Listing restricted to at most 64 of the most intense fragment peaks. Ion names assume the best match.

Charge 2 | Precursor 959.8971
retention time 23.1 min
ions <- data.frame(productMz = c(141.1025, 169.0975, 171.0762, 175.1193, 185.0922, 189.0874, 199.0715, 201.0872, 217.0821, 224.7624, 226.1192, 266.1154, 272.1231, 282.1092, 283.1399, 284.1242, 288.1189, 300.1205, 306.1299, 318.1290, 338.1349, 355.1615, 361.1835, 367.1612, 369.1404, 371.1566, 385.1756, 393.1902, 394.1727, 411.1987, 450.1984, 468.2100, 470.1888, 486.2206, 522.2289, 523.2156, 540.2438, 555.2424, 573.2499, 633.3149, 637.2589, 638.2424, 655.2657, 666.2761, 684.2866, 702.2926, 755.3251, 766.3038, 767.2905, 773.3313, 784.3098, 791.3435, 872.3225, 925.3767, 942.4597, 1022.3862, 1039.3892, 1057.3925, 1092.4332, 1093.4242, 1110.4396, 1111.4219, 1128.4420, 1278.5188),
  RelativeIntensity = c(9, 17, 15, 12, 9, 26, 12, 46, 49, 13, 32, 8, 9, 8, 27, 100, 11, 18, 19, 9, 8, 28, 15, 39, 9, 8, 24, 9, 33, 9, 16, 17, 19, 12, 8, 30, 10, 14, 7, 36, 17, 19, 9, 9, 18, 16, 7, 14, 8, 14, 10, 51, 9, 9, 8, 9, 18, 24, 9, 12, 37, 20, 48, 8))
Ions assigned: 306.1299 (y(3)+ +SEA) | 791.3435 (y(8)+) | 283.1399 (b(3)+ +QGP) | 411.1987 (b(4)+ +Q) | 540.2438 (b(5)+ +E) | 655.2657 (b(6)+ +D) | 784.3098 (b(7)+ +E) | 1128.4420 (b(11)+) | 201.0872 (y(2)-H2O+) | 288.1189 (y(3)-H2O+) | 773.3313 (y(8)-H2O+) | 266.1154 (b(3)-NH3+) | 393.1902 (b(4)-H2O+) | 394.1727 (b(4)-NH3+) | 522.2289 (b(5)-H2O+) | 523.2156 (b(5)-NH3+) | 637.2589 (b(6)-H2O+) | 638.2424 (b(6)-NH3+) | 766.3038 (b(7)-H2O+) | 767.2905 (b(7)-NH3+) | 1039.3892 (b(10)-H2O+) | 1110.4396 (b(11)-H2O+) | 1111.4219 (b(11)-NH3+) | 1278.5188 (b(13)-H2O+) | 141.1025 (internal-AP-CO) | 169.0975 (internal-AP) | 171.0762 (internal-TS-H2O) | 189.0874 (internal-TS) | 199.0715 (internal-TD-H2O) | 217.0821 (internal-TD) | 226.1192 (internal-PQ) | 284.1242 (internal-DAP) | 300.1205 (internal-DTT-H2O) | 318.1290 (internal-DTT) | 355.1615 (internal-PQE) | 470.1888 (internal-PQED) | 486.2206 (internal-PADTT) | 573.2499 (internal-PADTTS)
Proposed sequence: QGPQEDEGTDAPADTTSEA
Est. probability: 0.90
Also possible: none
Mods: none
Chemical formula: C75H115N21O38
Monoisotopic mass: 1917.7712 Da
Mass error: +4.4 ppm
Measured neutral mass: 1917.780 Da
Residues the ladder does not order: Q1-P3, G8-A11, P12-T16, S17-A19

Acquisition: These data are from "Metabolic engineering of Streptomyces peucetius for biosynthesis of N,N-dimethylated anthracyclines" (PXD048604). The material is from Streptomyces peucetius subsp. caesius. Peptides were generated by digestion with trypsin. Acquisition: HCD on Q Exactive HF.